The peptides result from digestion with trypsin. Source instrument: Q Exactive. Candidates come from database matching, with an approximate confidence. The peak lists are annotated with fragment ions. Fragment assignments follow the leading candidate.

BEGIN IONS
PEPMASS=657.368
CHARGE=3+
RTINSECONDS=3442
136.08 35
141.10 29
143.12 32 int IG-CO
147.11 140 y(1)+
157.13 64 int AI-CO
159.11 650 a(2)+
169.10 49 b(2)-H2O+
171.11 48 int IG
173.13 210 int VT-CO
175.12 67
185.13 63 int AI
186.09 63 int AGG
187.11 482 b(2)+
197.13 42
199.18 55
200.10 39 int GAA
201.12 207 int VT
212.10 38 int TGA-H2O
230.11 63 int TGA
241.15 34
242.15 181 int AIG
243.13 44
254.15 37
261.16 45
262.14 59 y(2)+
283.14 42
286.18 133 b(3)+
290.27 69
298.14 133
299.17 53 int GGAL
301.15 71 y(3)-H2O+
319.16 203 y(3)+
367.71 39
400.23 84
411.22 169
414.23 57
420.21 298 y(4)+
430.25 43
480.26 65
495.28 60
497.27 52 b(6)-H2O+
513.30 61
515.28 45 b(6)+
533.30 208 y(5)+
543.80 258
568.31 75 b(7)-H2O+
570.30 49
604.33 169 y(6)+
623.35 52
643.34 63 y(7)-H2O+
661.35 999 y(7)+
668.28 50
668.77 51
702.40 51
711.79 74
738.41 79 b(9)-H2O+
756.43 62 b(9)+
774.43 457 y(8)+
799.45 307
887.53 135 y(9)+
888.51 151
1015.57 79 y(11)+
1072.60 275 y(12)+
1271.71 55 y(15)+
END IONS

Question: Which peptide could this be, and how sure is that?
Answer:
- SVVTGAAIGAAGGALLGALTGDK	99%